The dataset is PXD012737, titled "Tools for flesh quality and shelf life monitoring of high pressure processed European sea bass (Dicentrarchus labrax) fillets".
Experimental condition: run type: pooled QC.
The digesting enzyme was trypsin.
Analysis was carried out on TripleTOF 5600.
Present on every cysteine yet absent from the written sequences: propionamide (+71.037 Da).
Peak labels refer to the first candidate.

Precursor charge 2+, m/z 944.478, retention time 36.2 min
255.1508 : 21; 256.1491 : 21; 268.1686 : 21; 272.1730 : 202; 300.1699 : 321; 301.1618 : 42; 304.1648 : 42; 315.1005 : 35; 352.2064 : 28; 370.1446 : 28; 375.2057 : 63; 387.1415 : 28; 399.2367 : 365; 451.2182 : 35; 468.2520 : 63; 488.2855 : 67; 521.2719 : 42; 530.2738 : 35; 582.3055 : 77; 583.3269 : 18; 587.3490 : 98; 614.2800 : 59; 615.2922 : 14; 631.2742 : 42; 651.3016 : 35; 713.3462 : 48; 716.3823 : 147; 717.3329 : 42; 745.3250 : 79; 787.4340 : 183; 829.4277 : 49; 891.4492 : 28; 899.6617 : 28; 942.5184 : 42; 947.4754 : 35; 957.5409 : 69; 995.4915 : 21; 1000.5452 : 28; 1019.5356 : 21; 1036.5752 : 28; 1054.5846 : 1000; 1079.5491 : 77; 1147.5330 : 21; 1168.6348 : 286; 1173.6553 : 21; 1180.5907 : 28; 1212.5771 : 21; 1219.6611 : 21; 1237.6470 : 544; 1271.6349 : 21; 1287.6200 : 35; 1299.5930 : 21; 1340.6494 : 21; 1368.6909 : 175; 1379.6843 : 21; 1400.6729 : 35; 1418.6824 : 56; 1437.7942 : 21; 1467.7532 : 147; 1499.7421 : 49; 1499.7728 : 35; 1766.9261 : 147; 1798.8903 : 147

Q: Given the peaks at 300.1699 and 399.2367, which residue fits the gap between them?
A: The difference is 99.0668, which corresponds to valine (V), residue mass 99.0684.

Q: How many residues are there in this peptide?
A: Peptide length = 16 residues.

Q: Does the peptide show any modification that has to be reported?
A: Yes, specifically oxidation on M4.

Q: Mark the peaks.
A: 1054.5846 = y10+; 399.2367 = b3+; 300.1699 = b2+; 1168.6348 = y11+; 272.1730 = a2+; 787.4340 = y7+; 716.3823 = y6+; 587.3490 = y5+; 957.5409 = y9+; 488.2855 = y4+; 375.2057 = y3+; 304.1648 = y2+; 1400.6729 = b12+; 1036.5752 = y10-H2O+; 268.1686 = int(PGL)

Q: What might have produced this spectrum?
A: WLVM[Oxidation]CNPGLAEVIAER (99%)

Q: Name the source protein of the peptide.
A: Alpha-1,4 glucan phosphorylase (sf1, A0A8C4HS23), residues 893 to 908 (not unique: other genes encoding it, 9).

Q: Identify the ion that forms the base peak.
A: Peak at m/z 1054.5846, assigned y10+: the last 10 residues (PGLAEVIAER), charge 1+.

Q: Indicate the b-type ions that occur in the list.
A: b2, b3 and b12.